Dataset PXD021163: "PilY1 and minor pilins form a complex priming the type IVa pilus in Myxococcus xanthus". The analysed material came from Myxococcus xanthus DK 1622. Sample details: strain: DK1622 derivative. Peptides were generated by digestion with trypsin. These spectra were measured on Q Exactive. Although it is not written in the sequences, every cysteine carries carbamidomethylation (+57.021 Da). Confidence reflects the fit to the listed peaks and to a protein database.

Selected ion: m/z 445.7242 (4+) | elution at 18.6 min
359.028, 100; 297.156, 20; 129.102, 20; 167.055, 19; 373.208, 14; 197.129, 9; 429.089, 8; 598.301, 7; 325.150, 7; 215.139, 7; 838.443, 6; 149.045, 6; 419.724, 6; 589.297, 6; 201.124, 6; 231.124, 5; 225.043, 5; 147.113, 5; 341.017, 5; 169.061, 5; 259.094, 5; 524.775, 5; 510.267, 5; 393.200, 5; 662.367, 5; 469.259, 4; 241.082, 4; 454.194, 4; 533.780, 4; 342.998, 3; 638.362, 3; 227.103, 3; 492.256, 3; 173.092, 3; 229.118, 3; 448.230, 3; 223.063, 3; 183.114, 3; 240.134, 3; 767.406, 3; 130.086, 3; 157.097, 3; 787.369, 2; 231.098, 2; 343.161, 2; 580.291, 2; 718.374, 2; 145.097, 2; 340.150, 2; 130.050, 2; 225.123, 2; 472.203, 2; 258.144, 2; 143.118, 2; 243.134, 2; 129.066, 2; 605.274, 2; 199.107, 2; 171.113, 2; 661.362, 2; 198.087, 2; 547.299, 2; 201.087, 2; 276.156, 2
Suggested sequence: EGGVEIEEVAEKHPEK
Probability: 0.99
PTMs: none
Formula: C76H122N20O29
Error: -0.5 ppm
Explained intensity: 30%
Cleavages seen: 12 of 15
Taxon: Myxococcus xanthus
Precursor neutral mass: 1778.868 Da
Order taken from the database: E1-V4
Peaks accounted for: 129.102 (y1-H2O), 130.086 (y1-NH3), 147.113 (y1), 169.061 (b2-H2O), 258.144 (y2-H2O), 276.156 (y2), 325.150 (b4-H2O), 343.161 (b4), 373.208 (y3), 419.724 (y7++), 454.194 (b5-H2O), 469.259 (y8++), 472.203 (b5), 492.256 (y4-H2O), 510.267 (y4), 524.775 (y9-H2O++), 533.780 (y9++), 589.297 (y10-H2O++), 598.301 (y10++), 638.362 (y5), 767.406 (y6), 838.443 (y7)